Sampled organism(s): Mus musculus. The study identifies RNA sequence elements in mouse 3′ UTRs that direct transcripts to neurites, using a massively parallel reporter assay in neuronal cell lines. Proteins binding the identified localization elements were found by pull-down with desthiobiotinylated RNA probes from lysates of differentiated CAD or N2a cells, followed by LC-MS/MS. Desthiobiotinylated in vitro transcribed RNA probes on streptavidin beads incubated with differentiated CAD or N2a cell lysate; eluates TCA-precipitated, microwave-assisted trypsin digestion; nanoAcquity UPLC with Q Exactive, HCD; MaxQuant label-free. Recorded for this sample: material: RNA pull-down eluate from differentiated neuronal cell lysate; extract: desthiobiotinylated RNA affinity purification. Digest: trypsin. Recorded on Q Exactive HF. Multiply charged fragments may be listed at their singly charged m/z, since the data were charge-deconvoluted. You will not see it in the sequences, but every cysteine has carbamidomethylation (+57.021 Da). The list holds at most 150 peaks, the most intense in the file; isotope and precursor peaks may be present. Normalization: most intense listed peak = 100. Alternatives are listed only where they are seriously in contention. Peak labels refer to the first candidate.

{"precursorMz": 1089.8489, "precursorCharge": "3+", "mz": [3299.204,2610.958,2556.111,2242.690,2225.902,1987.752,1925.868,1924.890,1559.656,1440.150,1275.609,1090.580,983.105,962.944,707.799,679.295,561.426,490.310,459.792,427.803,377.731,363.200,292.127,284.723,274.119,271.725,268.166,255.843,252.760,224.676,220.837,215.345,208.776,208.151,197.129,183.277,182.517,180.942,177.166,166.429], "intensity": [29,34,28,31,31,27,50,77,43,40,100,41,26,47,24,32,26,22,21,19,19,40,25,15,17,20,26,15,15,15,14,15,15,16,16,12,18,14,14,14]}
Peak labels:
ion	m/z
y13^2	679.295
y14^2 +G	707.799
y20	1924.890
y20^2	962.944
b3 +FSG	292.127
b3-H2O	274.119
PVA internal	268.166
Interpretation: FSGVAGEAPNNLSVPVAVGSGPGQGDTDNHASMK (60%) / none of these (40%)
Observed mass: 3266.525 Da